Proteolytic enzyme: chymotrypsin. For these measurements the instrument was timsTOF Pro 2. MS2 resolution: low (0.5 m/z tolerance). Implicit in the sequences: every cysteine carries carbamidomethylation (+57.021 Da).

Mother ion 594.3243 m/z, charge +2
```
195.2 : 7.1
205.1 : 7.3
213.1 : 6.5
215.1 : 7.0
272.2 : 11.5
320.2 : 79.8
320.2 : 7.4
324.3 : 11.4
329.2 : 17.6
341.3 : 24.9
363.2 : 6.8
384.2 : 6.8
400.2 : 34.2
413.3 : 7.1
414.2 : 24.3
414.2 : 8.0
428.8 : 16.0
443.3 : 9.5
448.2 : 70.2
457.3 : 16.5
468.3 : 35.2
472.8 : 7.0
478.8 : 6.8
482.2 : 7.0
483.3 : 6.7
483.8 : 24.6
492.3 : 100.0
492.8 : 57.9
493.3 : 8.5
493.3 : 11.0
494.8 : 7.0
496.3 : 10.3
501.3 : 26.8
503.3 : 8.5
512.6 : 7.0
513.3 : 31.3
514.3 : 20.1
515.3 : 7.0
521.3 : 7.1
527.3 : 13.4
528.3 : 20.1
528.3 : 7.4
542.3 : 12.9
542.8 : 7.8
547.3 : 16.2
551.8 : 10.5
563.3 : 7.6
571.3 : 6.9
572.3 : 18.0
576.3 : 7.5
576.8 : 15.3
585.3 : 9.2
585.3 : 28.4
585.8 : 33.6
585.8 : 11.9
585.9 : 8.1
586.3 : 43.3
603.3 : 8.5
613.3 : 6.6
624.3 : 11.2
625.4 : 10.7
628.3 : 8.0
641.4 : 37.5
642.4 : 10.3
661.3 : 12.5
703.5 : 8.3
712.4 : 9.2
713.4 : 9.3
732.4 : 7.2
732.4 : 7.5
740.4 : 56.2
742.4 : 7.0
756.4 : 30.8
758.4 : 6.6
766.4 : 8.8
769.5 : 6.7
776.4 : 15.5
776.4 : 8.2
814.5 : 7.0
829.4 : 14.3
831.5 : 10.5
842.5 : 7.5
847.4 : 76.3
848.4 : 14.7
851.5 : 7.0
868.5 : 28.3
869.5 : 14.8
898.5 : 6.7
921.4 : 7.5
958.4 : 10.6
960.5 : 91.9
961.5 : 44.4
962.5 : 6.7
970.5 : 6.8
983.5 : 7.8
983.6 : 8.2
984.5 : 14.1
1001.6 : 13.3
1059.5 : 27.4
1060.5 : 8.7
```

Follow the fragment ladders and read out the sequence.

The 2+ precursor ion, m/z 594.3243, has neutral mass 1186.634 Da.

y ions read from the C-terminal end; the starting point is water plus a proton (19.018):
y1 205.1: +186.1 = W
y2 320.2: +115.1 = D
y3 448.2: +128.0 = K/Q
y4 547.3: +99.1 = V
y5 661.3: +114.0 = N
y6 776.4: +115.1 = D
y7 847.4: +71.0 = A
y8 960.5: +113.1 = L/I
y9 1059.5: +99.0 = V
Gap from the last y ion to MH+: 128.1 = K/Q

b ladder, starting at 1.007 for a proton, read from the N-terminus:
b? 341.3: +340.3 = an unread stretch
b? 527.3: +186.0 = a gap, perhaps W, or A + D, or E + G, or S + V
b? 641.4: +114.1 = N
b? 740.4: +99.0 = V
b? 868.5: +128.1 = K/Q
b? 983.6: +115.1 = D
Between the last b ion and the whole peptide (MH+ - H2O): 186.0 = W

The matched sequence, KVIADNVKDW, has a theoretical mass of 1186.635 Da. The ladders do not distinguish L from I or K from Q.

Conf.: near certain, 99%
Fragment assignments: [(205.1, "y1"), (320.2, "y2"), (448.2, "y3"), (547.3, "y4"), (661.3, "y5"), (776.4, "y6"), (847.4, "y7"), (960.5, "y8"), (1059.5, "y9"), (341.3, "b3"), (527.3, "b5"), (641.4, "b6"), (740.4, "b7"), (868.5, "b8"), (983.6, "b9"), (492.3, "b9²⁺"), (758.4, "y6-H2O"), (829.4, "y7-H2O"), (324.3, "b3-NH3"), (624.3, "b6-NH3"), (851.5, "b8-NH3"), (712.4, "a7"), (585.3, "prec-H2O²⁺"), (642.4, "b6 isotope"), (848.4, "y7 isotope"), (869.5, "b8 isotope"), (961.5, "y8 isotope"), (1060.5, "y9 isotope")]